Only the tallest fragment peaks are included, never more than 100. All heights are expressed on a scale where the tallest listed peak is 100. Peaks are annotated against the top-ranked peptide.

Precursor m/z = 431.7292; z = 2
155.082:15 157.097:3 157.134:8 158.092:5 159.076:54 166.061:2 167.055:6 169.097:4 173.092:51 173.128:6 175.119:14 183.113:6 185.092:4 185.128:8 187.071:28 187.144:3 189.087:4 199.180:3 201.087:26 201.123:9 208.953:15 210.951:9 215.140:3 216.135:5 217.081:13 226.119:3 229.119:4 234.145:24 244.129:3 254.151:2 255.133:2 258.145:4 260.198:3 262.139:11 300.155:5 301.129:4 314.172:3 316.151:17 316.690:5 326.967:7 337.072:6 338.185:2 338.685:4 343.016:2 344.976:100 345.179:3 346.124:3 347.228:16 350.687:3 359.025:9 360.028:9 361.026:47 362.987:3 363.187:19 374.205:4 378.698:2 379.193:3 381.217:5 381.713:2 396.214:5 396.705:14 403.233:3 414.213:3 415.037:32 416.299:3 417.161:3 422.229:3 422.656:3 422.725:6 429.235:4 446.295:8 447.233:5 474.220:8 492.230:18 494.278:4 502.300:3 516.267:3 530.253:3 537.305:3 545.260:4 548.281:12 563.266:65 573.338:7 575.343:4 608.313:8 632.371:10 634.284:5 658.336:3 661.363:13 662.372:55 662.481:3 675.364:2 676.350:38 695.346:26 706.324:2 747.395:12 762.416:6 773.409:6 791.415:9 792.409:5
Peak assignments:
234.145 y_2
347.228 y_3
446.295 y_4
575.343 y_5
662.372 y_6
791.415 y_7
396.214 y_7++
201.087 b_2
417.161 b_4
216.135 y_2-H2O
215.140 y_4-NH3++
773.409 y_7-H2O
173.092 a_2
422.725 precursor-H2O++
316.151 internal SEV
346.124 internal ESE
429.235 internal SEVL
Call: AESEVLSK (confidence 99%)
PTMs: none
Precursor mass error: -0.6 ppm
Backbone bonds with an ion: 6 of 7
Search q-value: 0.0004
Precursor neutral mass: 861.444 Da
Order not shown by the fragments: S7-K8

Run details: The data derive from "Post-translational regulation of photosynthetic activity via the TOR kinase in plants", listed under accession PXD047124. Sample origin: Nicotiana benthamiana. Conditions of this sample: material: leaf; treatment: biotin labelling; time: 2 h; extract: streptavidin enrichment of biotinylated proteins. Proteolytic enzyme: trypsin. MS instrument: Q Exactive | fragmentation: HCD.